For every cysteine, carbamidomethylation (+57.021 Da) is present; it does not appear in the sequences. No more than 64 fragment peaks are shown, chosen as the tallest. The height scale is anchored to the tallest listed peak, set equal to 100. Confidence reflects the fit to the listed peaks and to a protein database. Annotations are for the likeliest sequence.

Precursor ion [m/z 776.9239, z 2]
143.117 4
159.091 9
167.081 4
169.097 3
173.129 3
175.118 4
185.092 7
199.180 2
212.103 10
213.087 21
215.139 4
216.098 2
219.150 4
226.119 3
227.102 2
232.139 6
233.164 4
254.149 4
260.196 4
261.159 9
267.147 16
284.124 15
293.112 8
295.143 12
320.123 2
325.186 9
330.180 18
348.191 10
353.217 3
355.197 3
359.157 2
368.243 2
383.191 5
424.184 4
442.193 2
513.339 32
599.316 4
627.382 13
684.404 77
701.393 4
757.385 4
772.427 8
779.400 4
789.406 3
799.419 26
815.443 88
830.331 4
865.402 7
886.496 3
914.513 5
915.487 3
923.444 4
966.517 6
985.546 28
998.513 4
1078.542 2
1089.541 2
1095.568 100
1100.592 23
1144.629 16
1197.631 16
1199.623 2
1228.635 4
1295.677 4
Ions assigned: 175.118 is y1 | 212.103 is b2 | 232.139 is y2 | 325.186 is b3 | 701.393 is y6 | 772.427 is y7 | 1100.592 is y10
Peptide: [Delta:H(2)C(2)]-QGLQSQIAQVLEGR
Chance of being right: 0.40

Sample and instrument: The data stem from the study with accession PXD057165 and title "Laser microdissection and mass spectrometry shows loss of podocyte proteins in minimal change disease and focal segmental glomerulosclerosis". Organism of origin: Homo sapiens. Conditions of this sample: material: kidney glomeruli (laser-microdissected, FFPE biopsy); clinical group: membranous nephropathy. Proteins were cut into peptides with trypsin. MS/MS acquired on Q Exactive.